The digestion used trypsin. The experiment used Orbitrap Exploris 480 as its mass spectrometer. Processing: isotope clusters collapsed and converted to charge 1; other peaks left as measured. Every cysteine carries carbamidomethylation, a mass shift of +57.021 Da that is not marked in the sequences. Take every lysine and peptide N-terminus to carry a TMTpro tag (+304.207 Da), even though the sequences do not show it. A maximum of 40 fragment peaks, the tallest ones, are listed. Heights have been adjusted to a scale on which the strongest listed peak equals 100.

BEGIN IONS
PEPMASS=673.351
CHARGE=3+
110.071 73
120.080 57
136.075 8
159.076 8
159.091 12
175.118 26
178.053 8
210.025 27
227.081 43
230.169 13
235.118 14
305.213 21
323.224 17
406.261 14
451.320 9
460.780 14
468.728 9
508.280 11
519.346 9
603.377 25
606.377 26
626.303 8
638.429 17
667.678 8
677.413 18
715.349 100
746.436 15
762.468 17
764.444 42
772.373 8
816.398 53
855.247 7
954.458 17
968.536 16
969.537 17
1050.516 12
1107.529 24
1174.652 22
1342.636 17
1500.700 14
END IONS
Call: TISASFGPHTPEQWR, probability 99%
Molecular formula: C85[13C]7H137N23[15N]2O26 | Calculated monoisotopic mass: 2017.0342 Da | Intensity explained: 65% | Cleavages seen: 10 of 14 | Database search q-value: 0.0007 | Precursor neutral mass: 2017.031 Da | Residues the ladder does not order: P8-H9, P11-W14
Interpreted peaks: [(175.12, "y1 +R"), (715.35, "y5"), (816.40, "y6 +T"), (1050.52, "y8 +PH"), (1107.53, "y9 +G"), (406.26, "b1 +T"), (519.35, "b2 +I"), (606.38, "b3 +S"), (677.41, "b4 +A"), (764.44, "b5 +S"), (968.54, "b7 +FG"), (746.44, "b5-H2O"), (667.68, "precursor-NH3³⁺"), (159.08, "int. SA"), (235.12, "int. PH"), (110.07, "imm. H"), (120.08, "imm. F"), (159.09, "imm. W"), (305.21, "tag ion"), (969.54, "b7 13C")]